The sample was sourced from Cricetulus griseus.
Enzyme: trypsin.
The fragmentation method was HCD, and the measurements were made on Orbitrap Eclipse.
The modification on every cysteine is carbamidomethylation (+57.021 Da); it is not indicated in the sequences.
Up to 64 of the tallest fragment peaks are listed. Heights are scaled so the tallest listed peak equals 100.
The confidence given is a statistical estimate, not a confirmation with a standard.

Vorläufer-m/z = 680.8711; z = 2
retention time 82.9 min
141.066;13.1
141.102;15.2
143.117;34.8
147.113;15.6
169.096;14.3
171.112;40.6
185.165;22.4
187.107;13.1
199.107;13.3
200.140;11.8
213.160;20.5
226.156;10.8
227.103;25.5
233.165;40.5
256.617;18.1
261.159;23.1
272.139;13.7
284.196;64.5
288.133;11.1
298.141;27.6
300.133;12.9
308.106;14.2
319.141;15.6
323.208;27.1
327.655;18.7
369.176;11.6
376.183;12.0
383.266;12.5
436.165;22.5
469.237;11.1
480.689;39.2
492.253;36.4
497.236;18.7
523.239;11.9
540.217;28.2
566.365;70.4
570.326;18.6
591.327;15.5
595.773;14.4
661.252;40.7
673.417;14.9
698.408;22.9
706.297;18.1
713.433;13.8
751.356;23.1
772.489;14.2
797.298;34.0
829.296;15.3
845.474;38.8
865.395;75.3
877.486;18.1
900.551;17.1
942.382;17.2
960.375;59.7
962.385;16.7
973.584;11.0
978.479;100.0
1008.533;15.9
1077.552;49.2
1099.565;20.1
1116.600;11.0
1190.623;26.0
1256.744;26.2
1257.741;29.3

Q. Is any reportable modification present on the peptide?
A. None.

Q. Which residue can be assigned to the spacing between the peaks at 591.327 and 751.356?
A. The match is cysteine (C) with carbamidomethylation: gap 160.029, residue mass 160.031.

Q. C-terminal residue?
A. Residue: arginine (R).

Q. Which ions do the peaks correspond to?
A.
mz,ion
492.253,y4
591.327,y5 +V
751.356,y6 +C
376.183,y6++
865.395,y7 +N
978.479,y8 +L
1077.552,y9 +V
1190.623,y10 +L
171.112,b2 +AV
284.196,b3 +L
383.266,b4 +V
143.117,a2

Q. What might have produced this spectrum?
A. AVLVLNCVGPYR, probability 0.99

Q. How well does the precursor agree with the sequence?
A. m/z calculated: 680.8739. Resulting error: -4.1 ppm.

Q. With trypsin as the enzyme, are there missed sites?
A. No site was missed.

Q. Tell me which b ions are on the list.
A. b2, b3 and b4.